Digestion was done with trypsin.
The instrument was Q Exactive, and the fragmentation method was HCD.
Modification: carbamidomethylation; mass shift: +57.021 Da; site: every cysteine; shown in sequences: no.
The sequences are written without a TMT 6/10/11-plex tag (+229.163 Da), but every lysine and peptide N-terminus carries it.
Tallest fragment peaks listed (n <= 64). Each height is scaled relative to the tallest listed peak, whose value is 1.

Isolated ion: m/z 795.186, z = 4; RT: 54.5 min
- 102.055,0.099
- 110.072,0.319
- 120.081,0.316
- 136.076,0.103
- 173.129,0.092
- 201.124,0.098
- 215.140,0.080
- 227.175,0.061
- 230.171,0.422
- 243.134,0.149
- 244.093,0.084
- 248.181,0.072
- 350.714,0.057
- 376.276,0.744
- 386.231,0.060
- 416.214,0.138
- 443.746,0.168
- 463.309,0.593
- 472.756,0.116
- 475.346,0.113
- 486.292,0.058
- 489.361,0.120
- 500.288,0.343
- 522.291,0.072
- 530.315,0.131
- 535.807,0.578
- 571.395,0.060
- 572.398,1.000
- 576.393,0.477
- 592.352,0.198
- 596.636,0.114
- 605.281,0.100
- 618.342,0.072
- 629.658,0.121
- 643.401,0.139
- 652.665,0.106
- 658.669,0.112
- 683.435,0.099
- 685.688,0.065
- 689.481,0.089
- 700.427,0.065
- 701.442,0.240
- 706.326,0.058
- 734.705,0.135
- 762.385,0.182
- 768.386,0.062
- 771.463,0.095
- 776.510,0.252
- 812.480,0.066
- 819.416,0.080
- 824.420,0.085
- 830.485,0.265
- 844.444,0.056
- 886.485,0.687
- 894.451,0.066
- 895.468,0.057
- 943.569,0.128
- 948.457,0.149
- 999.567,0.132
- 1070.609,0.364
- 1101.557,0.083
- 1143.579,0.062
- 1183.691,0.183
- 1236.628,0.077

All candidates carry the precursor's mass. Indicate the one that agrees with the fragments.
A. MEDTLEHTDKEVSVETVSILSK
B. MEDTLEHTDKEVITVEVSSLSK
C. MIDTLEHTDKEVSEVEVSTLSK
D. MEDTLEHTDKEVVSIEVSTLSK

A, that is, MEDTLEHTDKEVSVETVSILSK.

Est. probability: 0.99
Ions assigned:
Imm-E 102.055
Imm-H 110.072
whole tag 230.171
y1 376.276
y2 463.309
y3 576.393
b11+++ 596.636
b3 605.281
b12+++ 629.658
b13+++ 658.669
y4 689.481
b4 706.326
b15+++ 734.705
b16+++ 768.386
y5 776.510
b5 819.416
b11++ 894.451
b6 948.457
b15++ 1101.557
b18-NH3++ 1236.628